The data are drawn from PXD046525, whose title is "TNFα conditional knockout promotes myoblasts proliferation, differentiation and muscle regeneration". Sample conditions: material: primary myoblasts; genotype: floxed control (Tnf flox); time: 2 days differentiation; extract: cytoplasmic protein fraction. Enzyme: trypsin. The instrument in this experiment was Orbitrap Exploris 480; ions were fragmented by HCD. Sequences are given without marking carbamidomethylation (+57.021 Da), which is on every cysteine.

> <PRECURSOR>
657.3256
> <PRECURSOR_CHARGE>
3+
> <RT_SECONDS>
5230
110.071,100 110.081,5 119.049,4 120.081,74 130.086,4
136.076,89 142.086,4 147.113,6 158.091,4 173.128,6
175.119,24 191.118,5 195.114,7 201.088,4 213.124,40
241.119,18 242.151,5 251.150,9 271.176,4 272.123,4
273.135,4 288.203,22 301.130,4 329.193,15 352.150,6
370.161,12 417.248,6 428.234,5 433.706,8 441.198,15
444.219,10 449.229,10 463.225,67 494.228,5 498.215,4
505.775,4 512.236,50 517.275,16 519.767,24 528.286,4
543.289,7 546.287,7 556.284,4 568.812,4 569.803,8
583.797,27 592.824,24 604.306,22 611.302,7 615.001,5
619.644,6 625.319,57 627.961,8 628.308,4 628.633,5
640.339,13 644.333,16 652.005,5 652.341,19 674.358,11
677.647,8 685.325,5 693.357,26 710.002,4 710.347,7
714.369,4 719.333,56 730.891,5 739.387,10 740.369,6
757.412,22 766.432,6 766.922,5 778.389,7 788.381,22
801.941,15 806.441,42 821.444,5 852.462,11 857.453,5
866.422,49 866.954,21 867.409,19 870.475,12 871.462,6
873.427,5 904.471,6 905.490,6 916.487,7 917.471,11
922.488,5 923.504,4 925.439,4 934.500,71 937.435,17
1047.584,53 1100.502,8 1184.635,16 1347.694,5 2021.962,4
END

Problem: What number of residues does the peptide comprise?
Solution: Length: 17 residues.

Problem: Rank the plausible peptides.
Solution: QWLIDTLYAFN(+0.98)SGAVDR
Probability: 0.99
Next best: n/a

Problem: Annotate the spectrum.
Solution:
120.081 → imm. F
136.076 → imm. Y
158.091 → y1-NH3
175.119 → y1
195.114 → y3²⁺
428.234 → b3
433.706 → y8²⁺
517.275 → y5
528.286 → internal WLID
604.306 → y6
719.333 → y7
739.387 → b6-H2O
740.369 → b6-NH3
852.462 → b7-H2O
870.475 → b7
937.435 → y9
1100.502 → y10

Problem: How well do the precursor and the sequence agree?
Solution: Calculated m/z 657.3267 implies an error of -1.6 ppm.

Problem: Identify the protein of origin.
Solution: 26S proteasome non-ATPase regulatory subunit 13 (Psmd13, Q9WVJ2), residues 231 to 247.

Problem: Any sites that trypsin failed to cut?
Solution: No missed cleavages.